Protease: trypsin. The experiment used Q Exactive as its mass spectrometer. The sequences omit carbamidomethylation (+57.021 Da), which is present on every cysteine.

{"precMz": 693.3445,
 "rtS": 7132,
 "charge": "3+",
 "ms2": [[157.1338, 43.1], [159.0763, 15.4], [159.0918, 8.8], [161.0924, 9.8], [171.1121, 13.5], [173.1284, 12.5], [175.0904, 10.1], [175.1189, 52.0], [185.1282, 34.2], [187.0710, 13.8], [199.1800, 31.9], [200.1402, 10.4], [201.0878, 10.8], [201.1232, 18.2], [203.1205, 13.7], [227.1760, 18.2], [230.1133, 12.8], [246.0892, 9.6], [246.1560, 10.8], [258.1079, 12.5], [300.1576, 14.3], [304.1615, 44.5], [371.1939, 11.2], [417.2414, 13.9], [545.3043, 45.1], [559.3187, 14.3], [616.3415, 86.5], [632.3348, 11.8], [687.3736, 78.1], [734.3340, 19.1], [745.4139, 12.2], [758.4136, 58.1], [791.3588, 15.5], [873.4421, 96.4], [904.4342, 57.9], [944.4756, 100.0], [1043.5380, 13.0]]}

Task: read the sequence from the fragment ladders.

The precursor at m/z 693.3445 with charge 3+ has a neutral mass of 2077.012 Da.

From the C-terminus, the y series, with water plus one proton (19.018) as its origin:
y1 175.1189: +156.1011 = R
y2 304.1615: +129.0426 = E
y3 417.2414: +113.0799 = L/I
y4 545.3043: +128.0629 = Q
y5 616.3415: +71.0372 = A
y6 687.3736: +71.0321 = A
y7 758.4136: +71.0400 = A
y8 873.4421: +115.0285 = D
y9 944.4756: +71.0335 = A
y10 1043.5380: +99.0624 = V
Subtract the last y ion from the whole peptide (MH+): 1034.48 = residues not identified by this step

b ladder (N-terminus first), start = proton (1.007):
b2 185.1282: +184.1209 = possibly A + L/I
b3 300.1576: +115.0294 = D
b4 371.1939: +71.0363 = A
b ion 734.3340: +363.1401 = residues not identified by this step
b ion 904.4342: +170.1002 = possibly A + V, or G + L/I

The complement of y 1043.5380 lies 131.05 from b 904.4342: M

Sequence with mass gaps: [184.1209]DA[363.1401][170.1002]MVADAAAQLER. Mass does not tell L from I, so L stands for either.

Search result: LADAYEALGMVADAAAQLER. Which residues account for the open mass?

LA weighs 184.121, for the gap of 184.1209.
YEA weighs 363.143, for the gap of 363.1401.
LG weighs 170.106, for the gap of 170.1002.
The whole peptide comes to 2077.015 Da, against 2077.012 measured.

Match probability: 0.99
Ion assignments: 175.1189 -> y1; 304.1615 -> y2; 417.2414 -> y3; 545.3043 -> y4; 616.3415 -> y5; 687.3736 -> y6; 758.4136 -> y7; 873.4421 -> y8; 944.4756 -> y9; 1043.5380 -> y10; 185.1282 -> b2; 300.1576 -> b3; 371.1939 -> b4; 734.3340 -> b7; 904.4342 -> b9; 157.1338 -> a2; 159.0763 -> int. AD-CO; 171.1121 -> int. LG; 187.0710 -> int. AD; 201.0878 -> int. EA; 258.1079 -> int. ADA